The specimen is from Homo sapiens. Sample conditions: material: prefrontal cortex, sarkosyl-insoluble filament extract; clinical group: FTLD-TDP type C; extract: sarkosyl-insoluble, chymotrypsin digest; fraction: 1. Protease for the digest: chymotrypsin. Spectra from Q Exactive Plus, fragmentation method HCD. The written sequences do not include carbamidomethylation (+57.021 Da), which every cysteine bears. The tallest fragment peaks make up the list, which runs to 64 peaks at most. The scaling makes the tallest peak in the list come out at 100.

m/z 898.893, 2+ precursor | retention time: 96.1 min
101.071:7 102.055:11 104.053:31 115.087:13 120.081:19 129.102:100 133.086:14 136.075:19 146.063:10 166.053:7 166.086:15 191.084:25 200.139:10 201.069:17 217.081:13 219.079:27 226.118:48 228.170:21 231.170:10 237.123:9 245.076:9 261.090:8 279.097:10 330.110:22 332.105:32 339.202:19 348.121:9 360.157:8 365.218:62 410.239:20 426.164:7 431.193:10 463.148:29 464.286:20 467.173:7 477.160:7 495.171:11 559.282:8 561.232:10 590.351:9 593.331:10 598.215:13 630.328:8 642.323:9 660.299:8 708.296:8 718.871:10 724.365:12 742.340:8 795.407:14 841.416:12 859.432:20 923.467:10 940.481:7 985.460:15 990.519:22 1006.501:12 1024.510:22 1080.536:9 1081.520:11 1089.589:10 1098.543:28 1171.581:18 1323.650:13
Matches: {"MSEDYFTQAMEVKAF": "99%"}
Modified residues: none | Formula: C80H117N17O26S2 | Bonds covered: 13 of 14 | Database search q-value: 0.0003 | Precursor neutral mass: 1795.771 Da | Stretches of unproven order: M1-S2
Annotation: immonium Q = 101.071, immonium E = 102.055, immonium M = 104.053, immonium F = 120.081, immonium Y = 136.075, y1 = 166.086, a2 = 191.084, b2-H2O = 201.069, b2 = 219.079, y2 = 237.123, b3-H2O = 330.110, b3 = 348.121, int(MEV) = 360.157, y3 = 365.218, int(DYF) = 426.164, int(AMEV) = 431.193, b4 = 463.148, y4 = 464.286, int(SEDY) = 495.171, y5 = 593.331, y6 = 724.365, y7 = 795.407, y8 = 923.467, y9-H2O = 1006.501, y9 = 1024.510, y10 = 1171.581
Looks chimeric with: SAIGQNADLDLPQIAVVGGQSAGKSSVL (3+, m/z 899.15): y2 = 231.170, y6 = 590.351, b7 = 642.323, b10 = 985.460, y11 = 990.519, y12 = 1089.589, b11 = 1098.543, b13 = 1323.650